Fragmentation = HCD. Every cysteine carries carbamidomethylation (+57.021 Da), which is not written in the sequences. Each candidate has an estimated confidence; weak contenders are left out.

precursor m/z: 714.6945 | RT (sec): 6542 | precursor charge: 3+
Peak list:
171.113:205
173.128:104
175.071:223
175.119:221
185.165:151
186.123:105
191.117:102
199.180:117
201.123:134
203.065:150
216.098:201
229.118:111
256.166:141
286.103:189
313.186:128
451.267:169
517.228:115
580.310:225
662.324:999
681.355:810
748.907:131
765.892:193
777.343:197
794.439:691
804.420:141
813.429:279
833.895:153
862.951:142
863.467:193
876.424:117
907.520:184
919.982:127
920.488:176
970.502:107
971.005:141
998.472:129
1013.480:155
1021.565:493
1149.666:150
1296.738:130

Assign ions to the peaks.
y1 at 175.119, y3 at 451.267, y4 at 580.310, y5 at 681.355, y6 at 794.439, y7 at 907.520, y8 at 1021.565, y9 at 1149.666, y10 at 1296.738, y12++ at 748.907, y13++ at 813.429, y14++ at 862.951, y15++ at 919.982, y16++ at 970.502, b2 at 203.065, b5 at 517.228, y13-H2O++ at 804.420, b3-H2O at 286.103, a2 at 175.071, int. VE-CO at 201.123, int. TN at 216.098, int. VE at 229.118, y15++ M+1 at 920.488, y16++ M+1 at 971.005

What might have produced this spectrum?
1. DSTNVEEAFKNILTEIYR - high

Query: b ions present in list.
b2 and b5.

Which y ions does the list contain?
y1, y3, y4, y5, y6, y7, y8, y9, y10, y12, y13, y14, y15 and y16.